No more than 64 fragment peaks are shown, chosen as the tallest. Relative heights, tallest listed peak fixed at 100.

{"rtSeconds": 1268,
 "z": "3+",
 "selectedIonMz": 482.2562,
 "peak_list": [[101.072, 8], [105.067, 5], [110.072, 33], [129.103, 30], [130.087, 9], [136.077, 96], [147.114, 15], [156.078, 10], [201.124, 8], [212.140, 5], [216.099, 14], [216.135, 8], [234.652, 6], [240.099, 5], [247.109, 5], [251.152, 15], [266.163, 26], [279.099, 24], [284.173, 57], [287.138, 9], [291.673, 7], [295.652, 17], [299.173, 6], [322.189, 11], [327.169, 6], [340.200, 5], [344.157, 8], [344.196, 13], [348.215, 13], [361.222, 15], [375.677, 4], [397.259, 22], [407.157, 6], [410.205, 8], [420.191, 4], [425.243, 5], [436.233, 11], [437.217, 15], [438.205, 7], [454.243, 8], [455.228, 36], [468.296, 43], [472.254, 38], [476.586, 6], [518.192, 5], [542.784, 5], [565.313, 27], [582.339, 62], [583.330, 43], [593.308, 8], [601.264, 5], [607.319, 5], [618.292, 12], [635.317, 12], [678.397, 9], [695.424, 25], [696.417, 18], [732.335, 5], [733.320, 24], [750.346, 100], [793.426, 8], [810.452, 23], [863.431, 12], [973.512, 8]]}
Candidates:
1) KSQQYDLNALHK (very high)
Modified residues: none; Chemical formula: C63H101N19O20; Calculated monoisotopic mass: 1443.7470 Da; Bonds covered: 10 of 11; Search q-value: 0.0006; Precursor neutral mass: 1443.747 Da; Residues whose order the peaks leave open: K1-S2
Labelled peaks:
m/z 101.07: imm(Q)
m/z 110.07: imm(H)
m/z 129.10: y1-H2O
m/z 130.09: y1-NH3
m/z 136.08: imm(Y)
m/z 147.11: y1
m/z 216.10: SQ internal
m/z 216.14: b2
m/z 234.65: y4 2+
m/z 251.15: LH internal
m/z 266.16: y2-H2O
m/z 279.10: YD internal
m/z 284.17: y2
m/z 291.67: y5 2+
m/z 299.17: LNA internal
m/z 322.19: ALH internal
m/z 327.17: b3-NH3
m/z 344.16: SQQ internal
m/z 344.20: b3
m/z 348.22: y6 2+
m/z 375.68: b6 2+
m/z 397.26: y3
m/z 407.16: QYD internal
m/z 420.19: QQY internal
m/z 436.23: NALH internal
m/z 454.24: b4-H2O
m/z 455.23: b4-NH3
m/z 468.30: y4
m/z 472.25: b4
m/z 476.59: precursor-NH3 3+
m/z 565.31: y5-NH3
m/z 582.34: y5
m/z 607.32: a5
m/z 618.29: b5-NH3
m/z 635.32: b5
m/z 678.40: y6-NH3
m/z 695.42: y6
m/z 732.34: b6-H2O
m/z 733.32: b6-NH3
m/z 750.35: b6
m/z 793.43: y7-NH3
m/z 810.45: y7
m/z 863.43: b7
m/z 973.51: y8

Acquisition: This one is from Homo sapiens. The sample: material: sperm; extract: acid-extracted protamines, gel bands of protamine 1 and 2. Digestion of the proteins employed trypsin. What were the spectra measured on? Orbitrap Fusion Lumos.